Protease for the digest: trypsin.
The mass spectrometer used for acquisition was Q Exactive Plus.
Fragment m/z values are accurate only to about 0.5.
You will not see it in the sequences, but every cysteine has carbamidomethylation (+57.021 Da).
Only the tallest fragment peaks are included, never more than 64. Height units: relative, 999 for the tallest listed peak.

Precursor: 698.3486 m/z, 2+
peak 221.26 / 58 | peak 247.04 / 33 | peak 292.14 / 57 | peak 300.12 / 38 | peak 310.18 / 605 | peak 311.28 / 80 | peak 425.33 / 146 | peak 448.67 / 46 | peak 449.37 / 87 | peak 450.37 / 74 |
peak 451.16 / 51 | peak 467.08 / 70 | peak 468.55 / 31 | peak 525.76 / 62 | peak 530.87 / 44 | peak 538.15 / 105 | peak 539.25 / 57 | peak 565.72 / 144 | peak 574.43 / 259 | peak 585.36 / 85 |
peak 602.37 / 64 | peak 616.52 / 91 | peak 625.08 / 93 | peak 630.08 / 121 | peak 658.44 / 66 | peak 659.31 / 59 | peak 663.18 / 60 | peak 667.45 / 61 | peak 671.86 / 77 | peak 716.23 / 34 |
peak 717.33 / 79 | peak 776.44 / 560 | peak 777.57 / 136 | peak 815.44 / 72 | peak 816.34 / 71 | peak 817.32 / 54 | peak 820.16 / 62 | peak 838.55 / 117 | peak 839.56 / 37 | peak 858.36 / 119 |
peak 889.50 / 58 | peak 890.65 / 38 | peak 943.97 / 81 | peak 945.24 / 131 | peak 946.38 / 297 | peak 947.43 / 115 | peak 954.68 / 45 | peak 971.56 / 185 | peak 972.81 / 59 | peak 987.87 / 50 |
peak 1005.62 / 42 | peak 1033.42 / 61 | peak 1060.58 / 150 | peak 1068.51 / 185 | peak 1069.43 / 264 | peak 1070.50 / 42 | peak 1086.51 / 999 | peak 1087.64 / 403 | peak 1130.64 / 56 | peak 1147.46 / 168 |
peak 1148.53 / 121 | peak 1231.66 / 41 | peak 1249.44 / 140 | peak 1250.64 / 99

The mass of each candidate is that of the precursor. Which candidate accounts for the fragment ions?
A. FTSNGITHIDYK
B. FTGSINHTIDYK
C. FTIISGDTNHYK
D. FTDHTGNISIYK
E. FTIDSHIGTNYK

Candidate A: FTSNGITHIDYK. b and y ions that find a matching peak: 16 for A, 12 for B, 7 for C, 9 for D and 8 for E.

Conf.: 0.99
Annotated peaks: b10 at 1086.51, y2 at 310.18, y6 at 776.44, b10+i at 1087.64, y8 at 946.38, b10-17 at 1069.43, y10^2 at 574.43, b10-18 at 1068.51, b9 at 971.56, y10 at 1147.46, y9 at 1060.58, y3 at 425.33, b11 at 1249.44, y6+i at 777.57, y10+i at 1148.53, b8 at 858.36, y8+i at 947.43, y4 at 538.15, y11^2 at 625.08, y5-17 at 658.44, b6-18 at 602.37, y7 at 889.50, a2 at 221.26, y2-18 at 292.14, y10-17 at 1130.64, y9^2 at 530.87, b10-17+i at 1070.50, y7+i at 890.65